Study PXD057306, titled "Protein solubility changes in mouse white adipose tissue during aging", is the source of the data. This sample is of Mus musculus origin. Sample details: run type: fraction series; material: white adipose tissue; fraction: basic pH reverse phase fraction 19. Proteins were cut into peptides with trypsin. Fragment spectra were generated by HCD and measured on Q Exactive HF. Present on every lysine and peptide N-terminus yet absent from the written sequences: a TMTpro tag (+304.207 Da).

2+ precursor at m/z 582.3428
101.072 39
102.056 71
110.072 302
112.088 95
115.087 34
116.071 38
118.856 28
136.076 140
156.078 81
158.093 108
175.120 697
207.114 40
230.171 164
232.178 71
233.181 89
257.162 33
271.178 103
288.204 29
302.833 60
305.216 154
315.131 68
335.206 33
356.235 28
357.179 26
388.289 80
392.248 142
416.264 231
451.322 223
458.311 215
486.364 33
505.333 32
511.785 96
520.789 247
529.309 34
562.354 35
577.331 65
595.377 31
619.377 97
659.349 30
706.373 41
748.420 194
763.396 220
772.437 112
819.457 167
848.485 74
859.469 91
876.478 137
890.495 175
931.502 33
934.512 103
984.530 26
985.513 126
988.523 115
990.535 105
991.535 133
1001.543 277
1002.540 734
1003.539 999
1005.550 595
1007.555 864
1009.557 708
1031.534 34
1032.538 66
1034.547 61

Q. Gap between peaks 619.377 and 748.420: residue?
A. With a residue mass of 129.043, glutamate (E) matches the gap of 129.043.

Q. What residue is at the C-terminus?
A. R, that is, arginine.

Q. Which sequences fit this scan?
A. SLGGEAAVR, 99%

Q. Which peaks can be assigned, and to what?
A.
175.120 → y1
416.264 → y4
659.349 → y7
772.437 → y8
392.248 → b1
505.333 → b2
562.354 → b3
619.377 → b4
748.420 → b5
819.457 → b6
890.495 → b7
158.093 → y1-17
257.162 → y2-17
102.056 → Imm-E
112.088 → Imm-R-17
305.216 → intact tag

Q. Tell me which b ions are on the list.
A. b1, b2, b3, b4, b5, b6 and b7.

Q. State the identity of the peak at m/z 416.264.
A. The identity of the m/z 416.264 peak is y4: the last 4 residues (AAVR), charge 1+.

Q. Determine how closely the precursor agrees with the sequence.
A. Calculation gives m/z 582.3388, hence an error of +6.8 ppm.